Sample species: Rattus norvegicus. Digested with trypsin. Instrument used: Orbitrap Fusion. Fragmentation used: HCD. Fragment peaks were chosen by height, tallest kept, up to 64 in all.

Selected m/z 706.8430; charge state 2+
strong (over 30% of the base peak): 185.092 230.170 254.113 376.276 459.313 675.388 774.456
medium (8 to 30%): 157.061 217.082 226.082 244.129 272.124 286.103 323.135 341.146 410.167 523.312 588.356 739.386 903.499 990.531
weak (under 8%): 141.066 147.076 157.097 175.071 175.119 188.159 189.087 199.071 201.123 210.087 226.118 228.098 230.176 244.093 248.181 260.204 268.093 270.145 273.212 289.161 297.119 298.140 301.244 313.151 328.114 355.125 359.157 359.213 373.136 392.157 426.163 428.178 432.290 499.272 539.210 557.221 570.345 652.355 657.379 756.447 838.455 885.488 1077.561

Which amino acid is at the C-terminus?
It is lysine (K).

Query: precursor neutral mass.
With 1.00728 as the proton mass, (m/z − 1.00728) × 2 = 1411.671 Da.

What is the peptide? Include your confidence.
[+42.0106]-AASSSEVSEM[+15.9949]K[+229.1629] - 99%

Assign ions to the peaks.
157.097 -> a2, 185.092 -> b2, 230.170 -> cleaved tag, 244.129 -> a3, 254.113 -> b3-H2O, 272.124 -> b3, 341.146 -> b4-H2O, 359.157 -> b4, 376.276 -> y1, 428.178 -> b5-H2O, 459.313 -> y2-CH4SO, 523.312 -> y2, 557.221 -> b6-H2O, 588.356 -> y3-CH4SO, 652.355 -> y3, 675.388 -> y4-CH4SO, 739.386 -> y4, 774.456 -> y5-CH4SO, 838.455 -> y5, 903.499 -> y6-CH4SO, 990.531 -> y7-CH4SO, 1077.561 -> y8-CH4SO

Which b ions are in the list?
b2, b3 and b4.

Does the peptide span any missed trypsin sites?
No missed cleavages.

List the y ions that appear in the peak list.
y1, y2, y3, y4 and y5.